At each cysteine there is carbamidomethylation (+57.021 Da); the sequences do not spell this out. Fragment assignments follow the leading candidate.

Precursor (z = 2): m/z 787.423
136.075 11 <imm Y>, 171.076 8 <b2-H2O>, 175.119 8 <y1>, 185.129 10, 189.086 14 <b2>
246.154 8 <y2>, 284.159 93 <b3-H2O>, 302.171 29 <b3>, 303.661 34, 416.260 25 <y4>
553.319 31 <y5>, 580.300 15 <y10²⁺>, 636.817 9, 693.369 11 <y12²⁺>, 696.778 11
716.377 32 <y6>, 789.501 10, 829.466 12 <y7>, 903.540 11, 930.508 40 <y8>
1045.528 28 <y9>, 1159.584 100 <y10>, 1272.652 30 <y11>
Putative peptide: STLINDTLYHAVAR (confidence 99%)
Theoretical neutral mass: 1572.8260 Da
Matched intensity: 85%
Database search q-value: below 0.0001

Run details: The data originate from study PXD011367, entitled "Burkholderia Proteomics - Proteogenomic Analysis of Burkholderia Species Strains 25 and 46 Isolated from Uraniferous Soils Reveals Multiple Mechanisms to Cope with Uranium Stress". The sample originates from Burkholderia sp. H5.7(2011). The sample: strain: SRS-46; genome: SAMN08567954; material: cells; treatment: untreated (no uranium); dose: 0 µM uranium; time: 1 day; medium: 4 M medium with 0.04% yeast extract. Peptides were produced with trypsin as the protease. Source instrument: Q Exactive.